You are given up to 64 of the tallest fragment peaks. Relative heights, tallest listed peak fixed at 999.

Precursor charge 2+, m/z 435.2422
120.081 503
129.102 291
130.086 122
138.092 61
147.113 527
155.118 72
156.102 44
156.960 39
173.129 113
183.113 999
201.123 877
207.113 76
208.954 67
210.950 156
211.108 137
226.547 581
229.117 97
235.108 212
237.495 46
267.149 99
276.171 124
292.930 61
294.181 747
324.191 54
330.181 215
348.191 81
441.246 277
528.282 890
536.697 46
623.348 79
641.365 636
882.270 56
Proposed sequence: EVLSFFK
Assignment confidence: confident, 99%
PTMs: none; Chemical formula: C43H64N8O11; Monoisotopic mass: 868.4695 Da; Share of listed intensity explained: 70%; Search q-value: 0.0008; Neutral mass: 868.470 Da; Residues whose order the peaks leave open: E1-V2
Fragment assignments: 528.282 = y4 | 201.123 = a2 | 294.181 = y2 | 641.365 = y5 | 147.113 = y1 | 120.081 = immonium F | 129.102 = y1-H2O | 441.246 = y3 | 330.181 = int. LSF-H2O | 235.108 = int. SF | 211.108 = b2-H2O | 276.171 = y2-H2O | 130.086 = y1-NH3 | 229.117 = b2 | 348.191 = int. LSF | 207.113 = int. SF-CO | 324.191 = b3-H2O

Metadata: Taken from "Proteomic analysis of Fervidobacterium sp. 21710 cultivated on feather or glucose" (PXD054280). Conditions of this sample: organism: Fervidobacterium sp; strain: DSM 21710; genome: CP126500. Protease used: trypsin. Note that the instrument was Orbitrap Exploris 480.